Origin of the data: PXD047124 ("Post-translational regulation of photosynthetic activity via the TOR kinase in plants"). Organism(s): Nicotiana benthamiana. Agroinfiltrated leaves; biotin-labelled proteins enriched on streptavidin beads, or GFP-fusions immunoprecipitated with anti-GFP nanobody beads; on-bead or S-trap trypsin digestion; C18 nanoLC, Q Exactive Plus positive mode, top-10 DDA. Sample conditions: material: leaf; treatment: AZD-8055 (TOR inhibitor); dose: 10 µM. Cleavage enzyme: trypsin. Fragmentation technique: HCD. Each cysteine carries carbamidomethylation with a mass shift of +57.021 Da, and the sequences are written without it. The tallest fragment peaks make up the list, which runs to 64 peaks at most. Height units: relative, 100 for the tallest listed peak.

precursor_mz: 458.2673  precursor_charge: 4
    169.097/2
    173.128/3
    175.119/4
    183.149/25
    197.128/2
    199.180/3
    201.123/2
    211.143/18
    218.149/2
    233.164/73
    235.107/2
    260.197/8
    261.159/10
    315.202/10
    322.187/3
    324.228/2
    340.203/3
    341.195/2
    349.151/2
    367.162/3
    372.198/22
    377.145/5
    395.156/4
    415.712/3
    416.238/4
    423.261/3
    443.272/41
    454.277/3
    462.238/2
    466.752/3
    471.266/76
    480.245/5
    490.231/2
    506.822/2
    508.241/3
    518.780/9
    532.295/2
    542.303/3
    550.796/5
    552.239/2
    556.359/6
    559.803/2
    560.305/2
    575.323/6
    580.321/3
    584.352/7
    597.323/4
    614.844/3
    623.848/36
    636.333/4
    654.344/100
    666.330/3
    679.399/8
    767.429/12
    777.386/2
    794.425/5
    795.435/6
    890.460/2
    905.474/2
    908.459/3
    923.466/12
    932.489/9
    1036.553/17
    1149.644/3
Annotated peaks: y2 +AK = 218.149; y3 +P = 315.202; y6 +ARH = 679.399; y6++ = 340.203; y7 +D = 794.425; y8 +E = 923.466; y8++ = 462.238; y9 +I = 1036.553; y9++ = 518.780; y10 +I = 1149.644; y10++ = 575.323; y11++ +P = 623.848; y11+++ = 416.238; b3 +RTN = 372.198; b4 +V = 471.266; b5 +I = 584.352; y2-NH3 = 201.123; y11-H2O++ = 614.844; a4 = 443.272; a5 = 556.359; internal IPI = 324.228
ID: RTNVIPIIEDARHPAK - fairly confident, 90%
PTMs: none
Calculated mass: 1829.0272 Da
Bonds covered: 10 of 15
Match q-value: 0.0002
Order not fixed by the main ion series: R1-N3, A11-H13, A15-K16